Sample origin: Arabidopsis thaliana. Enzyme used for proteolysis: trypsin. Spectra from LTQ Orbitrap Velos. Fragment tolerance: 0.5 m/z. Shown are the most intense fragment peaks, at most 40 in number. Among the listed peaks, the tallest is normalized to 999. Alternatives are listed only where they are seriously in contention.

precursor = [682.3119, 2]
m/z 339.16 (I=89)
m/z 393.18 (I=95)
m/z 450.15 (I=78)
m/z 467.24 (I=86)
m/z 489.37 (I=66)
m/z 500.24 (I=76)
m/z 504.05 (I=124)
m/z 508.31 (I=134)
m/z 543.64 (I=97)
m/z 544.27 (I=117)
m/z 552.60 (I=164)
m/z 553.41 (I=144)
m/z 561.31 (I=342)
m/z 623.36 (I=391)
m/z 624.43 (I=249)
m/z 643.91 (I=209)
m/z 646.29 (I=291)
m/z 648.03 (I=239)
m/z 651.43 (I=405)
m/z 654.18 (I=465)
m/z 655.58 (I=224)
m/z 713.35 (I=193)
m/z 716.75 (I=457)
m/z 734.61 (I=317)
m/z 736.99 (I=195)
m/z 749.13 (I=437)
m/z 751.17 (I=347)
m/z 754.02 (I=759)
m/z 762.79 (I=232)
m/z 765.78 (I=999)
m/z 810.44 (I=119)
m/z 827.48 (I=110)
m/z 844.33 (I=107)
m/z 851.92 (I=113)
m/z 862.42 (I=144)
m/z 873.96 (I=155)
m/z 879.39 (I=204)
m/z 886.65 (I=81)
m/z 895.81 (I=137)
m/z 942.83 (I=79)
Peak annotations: y(3) +VM(ox)K at 393.18 | y(4) +D at 508.31 | y(5) +D at 623.36 | y(6) +Q at 751.17 | y(7) +Q at 879.39 | y(9)++ +NQ at 561.31 | y(7)-NH3 at 862.42 | b(3)-H2O at 339.16 | b(4)-H2O at 467.24
Best candidate: ELNQQQDDVM(ox)K [secure]
Formula: C54H90N16O23S
Theoretical neutral mass: 1362.6085 Da
Mass error: +0.5 ppm
Matched intensity: 20%
Bonds covered: 6 of 10
Protein's organism: Arabidopsis thaliana
Order not shown by the fragments: E1-L2, N3-Q4, V9-K11